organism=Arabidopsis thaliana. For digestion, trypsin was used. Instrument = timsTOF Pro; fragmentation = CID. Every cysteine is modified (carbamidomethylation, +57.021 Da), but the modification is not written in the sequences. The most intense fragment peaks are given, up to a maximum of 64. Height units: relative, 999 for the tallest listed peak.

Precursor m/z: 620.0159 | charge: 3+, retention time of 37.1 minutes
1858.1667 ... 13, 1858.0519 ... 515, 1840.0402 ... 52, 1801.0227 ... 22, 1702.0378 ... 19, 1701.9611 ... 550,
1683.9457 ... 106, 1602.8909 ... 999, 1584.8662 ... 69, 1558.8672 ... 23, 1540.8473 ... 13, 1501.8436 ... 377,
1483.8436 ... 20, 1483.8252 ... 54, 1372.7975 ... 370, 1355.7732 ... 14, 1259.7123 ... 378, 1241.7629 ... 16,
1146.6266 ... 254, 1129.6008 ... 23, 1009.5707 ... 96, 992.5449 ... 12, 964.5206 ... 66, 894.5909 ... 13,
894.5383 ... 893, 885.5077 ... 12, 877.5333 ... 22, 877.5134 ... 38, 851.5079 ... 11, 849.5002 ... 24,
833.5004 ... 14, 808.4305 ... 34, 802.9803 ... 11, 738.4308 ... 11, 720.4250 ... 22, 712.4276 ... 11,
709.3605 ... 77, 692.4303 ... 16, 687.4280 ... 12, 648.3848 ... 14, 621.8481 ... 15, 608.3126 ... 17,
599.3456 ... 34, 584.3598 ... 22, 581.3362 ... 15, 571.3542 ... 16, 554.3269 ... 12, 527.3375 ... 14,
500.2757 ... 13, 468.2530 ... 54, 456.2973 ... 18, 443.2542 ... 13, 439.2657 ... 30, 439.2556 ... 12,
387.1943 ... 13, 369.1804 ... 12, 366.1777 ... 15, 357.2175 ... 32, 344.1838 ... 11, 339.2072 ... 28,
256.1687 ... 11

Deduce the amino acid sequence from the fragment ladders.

At charge 3+, a precursor m/z of 620.0159 gives a neutral mass of 1857.026 Da.

From the C-terminus, the y series, with water plus one proton (19.018) as its origin:
y? 456.2973: +437.2795 = an unassigned stretch
y? 527.3375: +71.0402 = A
y? 584.3598: +57.0223 = G
y? 894.5383: +310.1785 = an unassigned stretch
y? 1009.5707: +115.0324 = D
y? 1146.6266: +137.0559 = H
y? 1259.7123: +113.0857 = L/I
y? 1372.7975: +113.0852 = L/I
y? 1501.8436: +129.0461 = E
y? 1602.8909: +101.0473 = T
y? 1701.9611: +99.0702 = V
y? 1801.0227: +99.0616 = V
Last y ion to MH+: 57.01 = G

b series | from N-terminus | start H+ (1.007):
b? 256.1687: +255.1614 = a gap (could be R + V, in either order)
b? 357.2175: +101.0488 = T
b? 599.3456: +242.1281 = a gap (could be E + L/I, or K + N, in either order)
b? 712.4276: +113.0820 = L/I
b? 849.5002: +137.0726 = H
b? 964.5206: +115.0204 = D
b? 1683.9457: +719.4251 = an unassigned stretch
What is left from the last b ion to MH+ less water: 156.08 = R

Given the precursor mass, the b ion at 1683.9457 and the y ion at 456.2973 break bonds that are 281.20 apart: an unassigned stretch

These steps get as far as GVVTELLHD<310.1785>GA<281.20>R, leaving the gaps open. L is written for L/I.

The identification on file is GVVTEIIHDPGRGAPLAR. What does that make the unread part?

PGR weighs 310.175, for the gap of 310.1785.
PLA weighs 281.174, for the gap of 281.20.
Calculated mass 1857.022 Da; observed 1857.026 Da.

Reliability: near certain
Fragment annotation: y4 = 456.30 | y5 = 527.34 | y6 = 584.36 | y9 = 894.54 | y10 = 1009.57 | y11 = 1146.63 | y12 = 1259.71 | y13 = 1372.80 | y14 = 1501.84 | y15 = 1602.89 | y16 = 1701.96 | y17 = 1801.02 | b3 = 256.17 | b4 = 357.22 | b6 = 599.35 | b7 = 712.43 | b8 = 849.50 | b9 = 964.52 | b17 = 1683.95 | y9-NH3 = 877.51 | y9-NH3++ = 439.26 | y10-NH3 = 992.54 | y11-NH3 = 1129.60 | y12-NH3++ = 621.85 | y13-NH3 = 1355.77 | y14-H2O = 1483.83 | y15-H2O = 1584.87 | b4-H2O = 339.21 | b5-H2O = 468.25 | b6-H2O = 581.34 | a6 = 571.35 | parent = 1858.05 | internal TEI = 344.18 | internal VTEI = 443.25